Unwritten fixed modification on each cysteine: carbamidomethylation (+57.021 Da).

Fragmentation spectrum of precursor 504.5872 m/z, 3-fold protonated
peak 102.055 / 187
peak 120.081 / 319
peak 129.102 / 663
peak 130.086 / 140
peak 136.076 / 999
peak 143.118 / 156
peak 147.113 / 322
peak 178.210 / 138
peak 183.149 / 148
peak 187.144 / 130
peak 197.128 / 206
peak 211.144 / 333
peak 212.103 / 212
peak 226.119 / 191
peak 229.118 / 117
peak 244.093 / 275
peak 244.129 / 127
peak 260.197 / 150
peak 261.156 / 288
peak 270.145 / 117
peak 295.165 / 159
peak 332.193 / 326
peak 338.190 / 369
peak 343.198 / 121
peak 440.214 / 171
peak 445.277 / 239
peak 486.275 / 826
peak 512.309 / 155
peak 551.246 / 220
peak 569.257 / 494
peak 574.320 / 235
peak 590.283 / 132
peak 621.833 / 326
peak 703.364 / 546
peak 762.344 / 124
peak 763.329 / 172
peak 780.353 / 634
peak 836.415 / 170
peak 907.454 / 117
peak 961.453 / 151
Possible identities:
#1 (ac)-YTIM(ox)ELEELANK [probable]
Calculated monoisotopic mass: 1510.7225 Da | Mass error: +11.4 ppm
Assignments:
peak 102.055 / 187 [immonium E]
peak 120.081 / 319 [unknown]
peak 129.102 / 663 [y1-H2O]
peak 130.086 / 140 [y1-NH3]
peak 136.076 / 999 [immonium Y]
peak 143.118 / 156 [unknown]
peak 147.113 / 322 [y1]
peak 178.210 / 138 [unknown]
peak 183.149 / 148 [unknown]
peak 187.144 / 130 [unknown]
peak 197.128 / 206 [unknown]
peak 211.144 / 333 [unknown]
peak 212.103 / 212 [unknown]
peak 226.119 / 191 [unknown]
peak 229.118 / 117 [unknown]
peak 244.093 / 275 [unknown]
peak 244.129 / 127 [y2-NH3]
peak 260.197 / 150 [unknown]
peak 261.156 / 288 [y2]
peak 270.145 / 117 [unknown]
peak 295.165 / 159 [unknown]
peak 332.193 / 326 [y3]
peak 338.190 / 369 [unknown]
peak 343.198 / 121 [unknown]
peak 440.214 / 171 [unknown]
peak 445.277 / 239 [y4]
peak 486.275 / 826 [unknown]
peak 512.309 / 155 [unknown]
peak 551.246 / 220 [unknown]
peak 569.257 / 494 [unknown]
peak 574.320 / 235 [y5]
peak 590.283 / 132 [unknown]
peak 621.833 / 326 [unknown]
peak 703.364 / 546 [y6]
peak 762.344 / 124 [unknown]
peak 763.329 / 172 [unknown]
peak 780.353 / 634 [unknown]
peak 836.415 / 170 [unknown]
peak 907.454 / 117 [unknown]
peak 961.453 / 151 [unknown]

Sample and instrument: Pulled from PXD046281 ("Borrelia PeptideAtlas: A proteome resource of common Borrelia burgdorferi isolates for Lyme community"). The sample derives from Borreliella burgdorferi. The sample: run type: fraction series; strain: B31-5A4; extract: total proteome, high pH reversed-phase fractionation; fraction: fraction 1.